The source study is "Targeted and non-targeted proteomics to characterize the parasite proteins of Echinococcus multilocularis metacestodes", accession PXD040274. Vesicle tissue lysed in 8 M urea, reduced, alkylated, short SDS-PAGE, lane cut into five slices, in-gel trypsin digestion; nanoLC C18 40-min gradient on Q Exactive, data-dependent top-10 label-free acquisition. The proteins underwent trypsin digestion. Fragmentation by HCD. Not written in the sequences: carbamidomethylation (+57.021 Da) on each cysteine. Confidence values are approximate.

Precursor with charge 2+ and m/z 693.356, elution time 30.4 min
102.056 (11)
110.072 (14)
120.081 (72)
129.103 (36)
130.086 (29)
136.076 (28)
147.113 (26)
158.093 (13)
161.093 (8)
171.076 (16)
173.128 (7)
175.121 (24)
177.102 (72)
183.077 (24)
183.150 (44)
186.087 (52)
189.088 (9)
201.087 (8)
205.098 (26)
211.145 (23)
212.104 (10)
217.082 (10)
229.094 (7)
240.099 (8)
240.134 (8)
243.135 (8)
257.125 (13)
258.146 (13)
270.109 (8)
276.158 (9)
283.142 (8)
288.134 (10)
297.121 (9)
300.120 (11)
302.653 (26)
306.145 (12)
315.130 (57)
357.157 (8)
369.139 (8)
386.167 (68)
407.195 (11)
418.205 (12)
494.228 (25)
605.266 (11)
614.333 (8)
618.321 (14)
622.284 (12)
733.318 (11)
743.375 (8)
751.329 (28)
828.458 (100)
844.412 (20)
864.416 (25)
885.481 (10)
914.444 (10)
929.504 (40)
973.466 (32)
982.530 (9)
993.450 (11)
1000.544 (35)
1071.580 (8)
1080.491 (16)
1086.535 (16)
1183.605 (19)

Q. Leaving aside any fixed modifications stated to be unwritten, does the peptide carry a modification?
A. Yes, the following: acetylation on the N-terminus.

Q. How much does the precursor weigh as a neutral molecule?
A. That works out to 1384.697 Da: (m/z − 1.00728) × 2.

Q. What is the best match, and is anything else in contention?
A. [Acetyl]-SANAATPLSLGGER (prob. 99%)

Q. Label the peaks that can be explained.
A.
175.12	y1+
418.21	y4+
618.32	y6+
828.46	y8+
929.50	y9+
1000.54	y10+
1071.58	y11+
201.09	b2+
315.13	b3+
386.17	b4+
158.09	y1-NH3+
982.53	y10-H2O+
183.08	b2-H2O+
297.12	b3-H2O+
369.14	b4-NH3+
102.06	a1+
240.13	int. SLG-H2O
257.13	int. ANA
258.15	int. SLG
Likely also present: GFTSEIEQSMEK (2+), giving y1+ 147.11, b2+ 205.10, y2+ 276.16, b3+ 306.15, y3+ 407.20, y4+ 494.23, y5+ 622.28, y6+ 751.33, y7+ 864.42, y8+ 993.45, y9+ 1080.49